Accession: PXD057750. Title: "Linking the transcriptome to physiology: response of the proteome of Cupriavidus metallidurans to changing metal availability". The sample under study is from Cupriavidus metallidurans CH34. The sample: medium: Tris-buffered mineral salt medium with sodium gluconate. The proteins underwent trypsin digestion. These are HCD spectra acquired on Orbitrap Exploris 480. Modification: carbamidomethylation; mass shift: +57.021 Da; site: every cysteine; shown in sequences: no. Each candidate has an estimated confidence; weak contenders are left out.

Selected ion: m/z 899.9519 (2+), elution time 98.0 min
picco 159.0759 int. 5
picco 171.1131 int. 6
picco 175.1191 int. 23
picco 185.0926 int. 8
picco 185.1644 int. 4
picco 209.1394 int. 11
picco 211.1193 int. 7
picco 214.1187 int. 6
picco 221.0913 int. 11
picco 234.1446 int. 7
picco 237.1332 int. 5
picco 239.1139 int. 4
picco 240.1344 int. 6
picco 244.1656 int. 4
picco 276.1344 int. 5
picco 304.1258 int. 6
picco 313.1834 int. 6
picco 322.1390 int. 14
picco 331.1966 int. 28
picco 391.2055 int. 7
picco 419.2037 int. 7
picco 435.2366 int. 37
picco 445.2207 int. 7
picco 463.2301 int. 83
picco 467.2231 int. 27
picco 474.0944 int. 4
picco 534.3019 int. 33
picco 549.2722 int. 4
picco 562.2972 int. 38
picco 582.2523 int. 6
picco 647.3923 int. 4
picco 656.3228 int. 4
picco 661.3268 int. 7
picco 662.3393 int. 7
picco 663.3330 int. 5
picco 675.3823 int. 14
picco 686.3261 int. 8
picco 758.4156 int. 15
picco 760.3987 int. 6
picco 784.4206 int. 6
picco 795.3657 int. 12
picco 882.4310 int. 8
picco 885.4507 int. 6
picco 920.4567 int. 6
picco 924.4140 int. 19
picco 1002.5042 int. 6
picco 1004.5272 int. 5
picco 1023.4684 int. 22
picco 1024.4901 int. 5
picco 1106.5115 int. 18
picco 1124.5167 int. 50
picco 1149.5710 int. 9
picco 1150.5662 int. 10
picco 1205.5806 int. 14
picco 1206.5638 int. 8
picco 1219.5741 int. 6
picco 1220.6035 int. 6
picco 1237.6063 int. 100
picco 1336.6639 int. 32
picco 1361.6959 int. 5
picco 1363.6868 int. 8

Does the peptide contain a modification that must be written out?
Affirmative: cyclisation to pyroglutamate on the N-terminus.

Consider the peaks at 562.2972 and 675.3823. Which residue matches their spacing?
They sit 113.0851 apart, and that matches leucine or isoleucine (L/I) (residue mass 113.0841).

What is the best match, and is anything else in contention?
(-17.03)-QLTHVLTVENVDYER
Reliability: 99%
Not ruled out: nothing close

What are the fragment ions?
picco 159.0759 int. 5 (n/a)
picco 171.1131 int. 6 (n/a)
picco 175.1191 int. 23 (y1)
picco 185.0926 int. 8 (n/a)
picco 185.1644 int. 4 (n/a)
picco 209.1394 int. 11 (internal HV-CO)
picco 211.1193 int. 7 (internal TH-CO)
picco 214.1187 int. 6 (internal NV)
picco 221.0913 int. 11 (n/a)
picco 234.1446 int. 7 (n/a)
picco 237.1332 int. 5 (internal HV)
picco 239.1139 int. 4 (internal TH)
picco 240.1344 int. 6 (n/a)
picco 244.1656 int. 4 (n/a)
picco 276.1344 int. 5 (n/a)
picco 304.1258 int. 6 (n/a)
picco 313.1834 int. 6 (n/a)
picco 322.1390 int. 14 (n/a)
picco 331.1966 int. 28 (n/a)
picco 391.2055 int. 7 (n/a)
picco 419.2037 int. 7 (n/a)
picco 435.2366 int. 37 (a4)
picco 445.2207 int. 7 (b4-H2O)
picco 463.2301 int. 83 (b4)
picco 467.2231 int. 27 (y3)
picco 474.0944 int. 4 (n/a)
picco 534.3019 int. 33 (a5)
picco 549.2722 int. 4 (n/a)
picco 562.2972 int. 38 (b5)
picco 582.2523 int. 6 (y4)
picco 647.3923 int. 4 (a6)
picco 656.3228 int. 4 (n/a)
picco 661.3268 int. 7 (n/a)
picco 662.3393 int. 7 (n/a)
picco 663.3330 int. 5 (n/a)
picco 675.3823 int. 14 (b6)
picco 686.3261 int. 8 (n/a)
picco 758.4156 int. 15 (b7-H2O)
picco 760.3987 int. 6 (n/a)
picco 784.4206 int. 6 (n/a)
picco 795.3657 int. 12 (y6)
picco 882.4310 int. 8 (n/a)
picco 885.4507 int. 6 (n/a)
picco 920.4567 int. 6 (n/a)
picco 924.4140 int. 19 (y7)
picco 1002.5042 int. 6 (n/a)
picco 1004.5272 int. 5 (b9)
picco 1023.4684 int. 22 (y8)
picco 1024.4901 int. 5 (n/a)
picco 1106.5115 int. 18 (y9-H2O)
picco 1124.5167 int. 50 (y9)
picco 1149.5710 int. 9 (n/a)
picco 1150.5662 int. 10 (n/a)
picco 1205.5806 int. 14 (n/a)
picco 1206.5638 int. 8 (n/a)
picco 1219.5741 int. 6 (y10-H2O)
picco 1220.6035 int. 6 (y10-NH3)
picco 1237.6063 int. 100 (y10)
picco 1336.6639 int. 32 (y11)
picco 1361.6959 int. 5 (n/a)
picco 1363.6868 int. 8 (n/a)

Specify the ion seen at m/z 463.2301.
Peak at m/z 463.2301, assigned b4: the first 4 residues (QLTH), charge 1+.